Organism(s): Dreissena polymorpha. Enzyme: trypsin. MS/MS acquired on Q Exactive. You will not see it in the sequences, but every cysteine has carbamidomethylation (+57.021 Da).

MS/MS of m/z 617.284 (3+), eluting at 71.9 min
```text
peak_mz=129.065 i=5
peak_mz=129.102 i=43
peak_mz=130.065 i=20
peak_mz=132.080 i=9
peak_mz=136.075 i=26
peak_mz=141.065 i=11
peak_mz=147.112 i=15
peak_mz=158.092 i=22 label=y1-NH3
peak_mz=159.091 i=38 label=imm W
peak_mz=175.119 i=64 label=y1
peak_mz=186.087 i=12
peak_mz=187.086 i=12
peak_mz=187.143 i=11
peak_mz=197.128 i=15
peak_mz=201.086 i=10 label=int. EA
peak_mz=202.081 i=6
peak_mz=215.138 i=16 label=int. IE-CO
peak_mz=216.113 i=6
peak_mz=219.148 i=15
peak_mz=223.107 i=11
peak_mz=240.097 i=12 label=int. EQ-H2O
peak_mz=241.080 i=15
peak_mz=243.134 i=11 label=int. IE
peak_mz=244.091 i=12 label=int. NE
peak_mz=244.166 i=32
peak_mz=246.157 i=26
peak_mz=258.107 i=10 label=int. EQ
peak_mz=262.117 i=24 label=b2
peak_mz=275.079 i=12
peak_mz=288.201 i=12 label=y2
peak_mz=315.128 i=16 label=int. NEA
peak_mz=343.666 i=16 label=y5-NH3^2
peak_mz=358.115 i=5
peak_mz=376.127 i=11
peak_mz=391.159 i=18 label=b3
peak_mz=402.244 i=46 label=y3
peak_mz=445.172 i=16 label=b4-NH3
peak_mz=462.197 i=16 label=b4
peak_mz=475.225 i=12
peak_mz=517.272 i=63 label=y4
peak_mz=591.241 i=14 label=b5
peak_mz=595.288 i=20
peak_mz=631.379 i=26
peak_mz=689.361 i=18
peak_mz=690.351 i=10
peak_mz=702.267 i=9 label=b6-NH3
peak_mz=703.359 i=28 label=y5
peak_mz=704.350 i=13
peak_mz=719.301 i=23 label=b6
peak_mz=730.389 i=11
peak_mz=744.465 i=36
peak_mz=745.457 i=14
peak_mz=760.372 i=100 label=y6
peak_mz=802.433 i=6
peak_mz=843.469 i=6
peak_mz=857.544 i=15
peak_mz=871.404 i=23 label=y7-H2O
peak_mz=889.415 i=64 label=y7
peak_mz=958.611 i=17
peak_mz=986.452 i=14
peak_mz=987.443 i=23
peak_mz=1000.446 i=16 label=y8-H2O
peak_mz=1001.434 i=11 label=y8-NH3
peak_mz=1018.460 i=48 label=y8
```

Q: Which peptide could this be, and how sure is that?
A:
1) FNEAEQIEEGWDNIR 99%

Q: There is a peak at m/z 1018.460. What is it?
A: The signal at m/z 1018.460 is annotated y8: the last 8 residues (EEGWDNIR), charge 1+.

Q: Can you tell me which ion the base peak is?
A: The peak at m/z 760.372 comes from y6, that is, the last 6 residues (GWDNIR), charge 1+.